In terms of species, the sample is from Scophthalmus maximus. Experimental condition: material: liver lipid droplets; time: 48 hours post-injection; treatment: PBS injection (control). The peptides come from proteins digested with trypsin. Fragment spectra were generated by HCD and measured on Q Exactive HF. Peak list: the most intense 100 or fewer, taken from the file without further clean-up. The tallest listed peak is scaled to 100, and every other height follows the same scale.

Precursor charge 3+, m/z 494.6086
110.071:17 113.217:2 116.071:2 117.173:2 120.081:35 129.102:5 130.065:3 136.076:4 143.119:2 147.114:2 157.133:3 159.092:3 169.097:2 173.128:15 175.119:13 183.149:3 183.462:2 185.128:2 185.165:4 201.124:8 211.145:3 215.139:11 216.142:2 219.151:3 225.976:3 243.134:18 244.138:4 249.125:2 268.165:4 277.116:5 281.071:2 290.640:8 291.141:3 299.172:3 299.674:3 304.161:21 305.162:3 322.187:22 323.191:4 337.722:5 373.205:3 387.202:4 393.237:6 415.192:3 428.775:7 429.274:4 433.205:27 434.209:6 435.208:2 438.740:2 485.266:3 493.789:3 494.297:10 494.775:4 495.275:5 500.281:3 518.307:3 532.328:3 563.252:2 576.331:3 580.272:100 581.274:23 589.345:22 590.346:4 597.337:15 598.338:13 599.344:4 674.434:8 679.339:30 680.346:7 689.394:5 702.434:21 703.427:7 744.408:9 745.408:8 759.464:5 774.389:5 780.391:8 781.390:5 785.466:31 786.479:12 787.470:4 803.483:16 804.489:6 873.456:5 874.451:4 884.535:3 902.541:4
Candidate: LAHPLGLTVFEER
Confidence: 0.99
Molecular formula: C68H108N18O19 | Precursor mass error: +0.1 ppm | Backbone bonds with an ion: 10 of 12 | Order not shown by the fragments: L1-A2, P4-L5
Identified fragments:
- 175.119: y1
- 304.161: y2
- 433.205: y3
- 580.272: y4
- 290.640: y4^2
- 679.339: y5
- 780.391: y6
- 185.128: b2
- 322.187: b3
- 532.328: b5
- 589.345: b6
- 702.434: b7
- 803.483: b8
- 902.541: b9
- 415.192: y3-H2O
- 563.252: y4-NH3
- 785.466: b8-H2O
- 393.237: b8-H2O^2
- 884.535: b9-H2O
- 157.133: a2
- 674.434: a7
- 173.128: internal TV-CO
- 183.149: internal PL-CO
- 201.124: internal TV
- 211.145: internal PL
- 215.139: internal LT
- 249.125: internal FE-CO
- 268.165: internal PLG
- 277.116: internal FE
- 110.071: immonium H
- 120.081: immonium F
- 216.142: internal LT+i
- 291.141: y4^2+i
- 305.162: y2+i
- 323.191: b3+i
- 434.209: y3+i
- 435.208: y3+2i
- 581.274: y4+i
- 590.346: b6+i
- 680.346: y5+i
- 781.390: y6+i
- 804.489: b8+i